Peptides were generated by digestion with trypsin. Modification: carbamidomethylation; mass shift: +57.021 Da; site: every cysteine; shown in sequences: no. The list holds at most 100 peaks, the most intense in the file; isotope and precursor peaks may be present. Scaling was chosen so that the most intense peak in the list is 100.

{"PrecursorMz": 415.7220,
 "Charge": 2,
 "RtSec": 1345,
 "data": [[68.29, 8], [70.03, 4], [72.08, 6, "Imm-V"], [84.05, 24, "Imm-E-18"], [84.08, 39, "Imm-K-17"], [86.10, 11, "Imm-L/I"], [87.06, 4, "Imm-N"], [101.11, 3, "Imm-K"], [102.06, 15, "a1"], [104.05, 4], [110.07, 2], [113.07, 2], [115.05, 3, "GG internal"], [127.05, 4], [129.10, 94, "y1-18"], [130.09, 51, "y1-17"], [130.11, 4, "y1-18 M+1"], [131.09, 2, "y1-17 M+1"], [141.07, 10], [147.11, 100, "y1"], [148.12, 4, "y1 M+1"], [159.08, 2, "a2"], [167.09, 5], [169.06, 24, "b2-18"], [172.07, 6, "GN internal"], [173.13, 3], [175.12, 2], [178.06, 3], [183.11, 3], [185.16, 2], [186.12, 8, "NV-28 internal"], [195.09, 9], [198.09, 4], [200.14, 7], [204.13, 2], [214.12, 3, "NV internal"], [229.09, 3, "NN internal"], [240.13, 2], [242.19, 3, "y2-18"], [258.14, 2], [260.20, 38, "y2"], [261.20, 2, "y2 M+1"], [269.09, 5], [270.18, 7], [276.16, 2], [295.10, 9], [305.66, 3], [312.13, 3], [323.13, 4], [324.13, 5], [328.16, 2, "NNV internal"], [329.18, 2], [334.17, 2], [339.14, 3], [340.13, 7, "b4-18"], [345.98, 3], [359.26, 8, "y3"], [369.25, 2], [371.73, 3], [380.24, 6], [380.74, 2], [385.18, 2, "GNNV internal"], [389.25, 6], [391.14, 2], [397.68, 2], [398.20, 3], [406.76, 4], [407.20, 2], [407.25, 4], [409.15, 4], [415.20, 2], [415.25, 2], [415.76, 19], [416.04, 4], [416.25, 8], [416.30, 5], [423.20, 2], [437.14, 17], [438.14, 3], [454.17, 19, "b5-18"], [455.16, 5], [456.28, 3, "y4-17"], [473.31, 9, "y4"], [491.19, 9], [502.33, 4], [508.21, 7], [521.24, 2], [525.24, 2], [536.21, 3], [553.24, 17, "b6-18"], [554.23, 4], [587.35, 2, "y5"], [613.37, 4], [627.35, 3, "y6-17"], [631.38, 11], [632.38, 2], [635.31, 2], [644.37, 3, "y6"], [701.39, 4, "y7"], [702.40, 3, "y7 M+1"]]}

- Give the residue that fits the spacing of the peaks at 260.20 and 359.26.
  A residue mass of 99.07, that of valine (V), matches the observed gap of 99.06.

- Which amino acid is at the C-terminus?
  Lysine [K].

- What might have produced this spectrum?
  #1 EGGNNVIK [high]

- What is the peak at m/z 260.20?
  The ion y2 gives the peak at m/z 260.20; it corresponds to the last 2 residues (IK), charge 1+.

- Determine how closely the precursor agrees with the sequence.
  Calculated m/z: 415.7220; error: +0.1 ppm.

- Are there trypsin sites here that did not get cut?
  None present.

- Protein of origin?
  Beta sliding clamp (dnaN, P0A024), residues 284 to 291 (other genes whose proteins hold it: 1).